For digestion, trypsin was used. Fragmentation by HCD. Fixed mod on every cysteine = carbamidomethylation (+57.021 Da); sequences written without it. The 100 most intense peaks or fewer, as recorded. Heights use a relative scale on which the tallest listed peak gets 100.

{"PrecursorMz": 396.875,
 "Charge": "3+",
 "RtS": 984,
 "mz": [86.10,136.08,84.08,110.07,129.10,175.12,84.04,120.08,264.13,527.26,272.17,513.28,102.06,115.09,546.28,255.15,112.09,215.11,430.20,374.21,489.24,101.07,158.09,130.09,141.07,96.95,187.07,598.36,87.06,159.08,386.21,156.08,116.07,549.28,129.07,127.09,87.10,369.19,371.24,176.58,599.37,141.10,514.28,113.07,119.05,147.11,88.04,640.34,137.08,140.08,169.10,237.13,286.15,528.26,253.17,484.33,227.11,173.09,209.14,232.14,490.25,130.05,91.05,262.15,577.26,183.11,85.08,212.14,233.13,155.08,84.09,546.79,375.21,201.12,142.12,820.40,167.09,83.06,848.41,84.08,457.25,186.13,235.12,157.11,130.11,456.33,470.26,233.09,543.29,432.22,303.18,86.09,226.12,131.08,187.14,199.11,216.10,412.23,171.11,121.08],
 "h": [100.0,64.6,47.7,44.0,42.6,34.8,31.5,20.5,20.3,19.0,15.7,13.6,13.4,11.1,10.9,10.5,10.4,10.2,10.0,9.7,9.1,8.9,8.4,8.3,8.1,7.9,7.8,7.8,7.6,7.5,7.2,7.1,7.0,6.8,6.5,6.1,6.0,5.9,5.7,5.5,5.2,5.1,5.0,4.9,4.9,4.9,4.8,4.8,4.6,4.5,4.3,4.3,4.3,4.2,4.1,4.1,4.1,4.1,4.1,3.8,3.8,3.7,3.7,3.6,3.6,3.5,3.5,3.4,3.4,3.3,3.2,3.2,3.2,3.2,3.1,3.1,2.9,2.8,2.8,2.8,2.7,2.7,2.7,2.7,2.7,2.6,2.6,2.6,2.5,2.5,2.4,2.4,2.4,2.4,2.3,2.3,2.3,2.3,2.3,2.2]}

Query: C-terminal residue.
R = arginine.

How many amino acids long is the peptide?
10 amino acid residues.

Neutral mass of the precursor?
Applying (m/z − 1.00728) × 3 yields 1187.603 Da.

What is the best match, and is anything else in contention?
PSRADLYNPR
Reliability: 99%
Alternative assignments: none in contention

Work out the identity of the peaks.
86.10: immonium L/I, 87.06: immonium N, 87.10: immonium L/I isotope, 88.04: immonium D, 112.09: immonium R-NH3, 136.08: immonium Y, 137.08: immonium Y isotope, 157.11: y1-H2O, 158.09: y1-NH3, 175.12: y1, 255.15: y2-NH3, 264.13: b5++, 272.17: y2, 369.19: y3-NH3, 386.21: y3, 412.23: b4, 430.20: int SRAD, 527.26: b5, 546.28: y9++, 546.79: y9++ isotope, 549.28: y4, 640.34: b6, 848.41: y7

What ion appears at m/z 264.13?
m/z 264.13 = b5++; the first 5 residues (PSRAD), charge 2+.

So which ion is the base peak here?
The peak at m/z 86.10 comes from immonium L/I, that is, the immonium ion of leucine or isoleucine.

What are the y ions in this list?
y1, y2, y3, y4, y7 and y9.

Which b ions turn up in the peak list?
b4, b5 and b6.